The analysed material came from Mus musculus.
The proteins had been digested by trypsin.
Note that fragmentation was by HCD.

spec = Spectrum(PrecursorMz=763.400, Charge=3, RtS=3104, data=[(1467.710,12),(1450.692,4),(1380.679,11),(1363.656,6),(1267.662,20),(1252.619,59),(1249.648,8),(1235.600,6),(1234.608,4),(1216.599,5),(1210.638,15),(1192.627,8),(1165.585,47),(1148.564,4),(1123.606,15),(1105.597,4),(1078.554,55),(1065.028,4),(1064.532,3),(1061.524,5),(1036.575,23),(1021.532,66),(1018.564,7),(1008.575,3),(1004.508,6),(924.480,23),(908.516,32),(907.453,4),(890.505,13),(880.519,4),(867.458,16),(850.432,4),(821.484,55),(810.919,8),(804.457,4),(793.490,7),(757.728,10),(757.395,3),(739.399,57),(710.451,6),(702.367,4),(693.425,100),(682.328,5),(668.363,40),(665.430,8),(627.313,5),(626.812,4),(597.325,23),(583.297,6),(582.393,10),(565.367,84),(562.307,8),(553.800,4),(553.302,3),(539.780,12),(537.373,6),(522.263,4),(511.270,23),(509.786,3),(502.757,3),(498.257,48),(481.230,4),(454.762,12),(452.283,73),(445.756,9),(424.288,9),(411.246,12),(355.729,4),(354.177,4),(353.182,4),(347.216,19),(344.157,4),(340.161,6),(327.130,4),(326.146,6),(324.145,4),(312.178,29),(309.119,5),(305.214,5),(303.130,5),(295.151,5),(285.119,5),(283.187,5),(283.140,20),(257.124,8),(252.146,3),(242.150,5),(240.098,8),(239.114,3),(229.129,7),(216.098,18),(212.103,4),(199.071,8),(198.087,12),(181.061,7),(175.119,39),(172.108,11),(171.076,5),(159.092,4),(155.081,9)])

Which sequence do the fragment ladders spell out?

Converting the precursor at m/z 763.400 (3+) to neutral mass gives 2287.178 Da.

y ladder as read from the C-terminus, with water plus a proton (19.018) as the base:
y1 175.119: +156.101 = R
y2 312.178: +137.059 = H
y3 498.257: +186.079 = W
y4 597.325: +99.068 = V
y5 668.363: +71.038 = A
y6 739.399: +71.036 = A
y7 867.458: +128.059 = Q
y8 924.480: +57.022 = G
y9 1021.532: +97.052 = P
y10 1078.554: +57.022 = G
y11 1165.585: +87.031 = S
y12 1252.619: +87.034 = S
y13 1380.679: +128.060 = Q
y14 1467.710: +87.031 = S
Remaining mass between the last y ion and MH+: 820.48 = unidentified residues

The b series is read from the N-terminus and starts from a proton (1.007):
b1 452.283: +451.276 = F with the terminal +304.21
b2 565.367: +113.084 = L/I
b3 693.425: +128.058 = Q
b4 821.484: +128.059 = Q
b5 908.516: +87.032 = S
b6 1036.575: +128.059 = Q
b7 1123.606: +87.031 = S
b8 1210.638: +87.032 = S
b9 1267.662: +57.024 = G

The sequence assigned to this spectrum is [+304.2071]-FLQQSQSSGPGQAAVWHR, and its computed mass is 2287.178 Da. These steps cannot tell L from I.

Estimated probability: 99%
Assigned peaks:
693.425: b3
565.367: b2
452.283: b1
1021.532: y9
1252.619: y12
739.399: y6
1078.554: y10
821.484: b4
498.257: y3
1165.585: y11
668.363: y5
175.119: y1
908.516: b5
312.178: y2
597.325: y4
1036.575: b6
924.480: y8
511.270: y9++
1267.662: b9
283.140: PGQ internal
216.098: QS internal
867.458: y7
1123.606: b7
1210.638: b8
890.505: b5-H2O
198.087: QS-H2O internal
539.780: y10++
1467.710: y14
1380.679: y13
757.728: p-NH3+++
155.081: GP internal
424.288: a1
1249.648: b9-H2O
1192.627: b8-H2O
665.430: a3
257.124: QQ internal
1018.564: b6-H2O
229.129: QQ-CO internal
793.490: a4
340.161: GPGQ internal
326.146: QQS-H2O internal
583.297: y11++
1004.508: y9-NH3
537.373: a2
1235.600: y12-NH3
1363.656: y13-NH3
285.119: SQS-H2O internal
295.151: y2-NH3
242.150: LQ internal
305.214: cleaved tag
682.328: y13-NH3++
303.130: SQS internal
627.313: y12++ isotope
1061.524: y10-NH3
324.145: WH internal
626.812: y12++
212.103: GPG internal
1105.597: b7-H2O
159.092: imm. W
880.519: a5
1148.564: y11-NH3
354.177: PGQA internal
481.230: y3-NH3
1450.692: y14-NH3
850.432: y7-NH3
907.453: y8-NH3
344.157: QQS internal
804.457: b4-NH3
1234.608: y12-H2O
757.395: p-H2O+++
502.757: y9-NH3++
1008.575: a6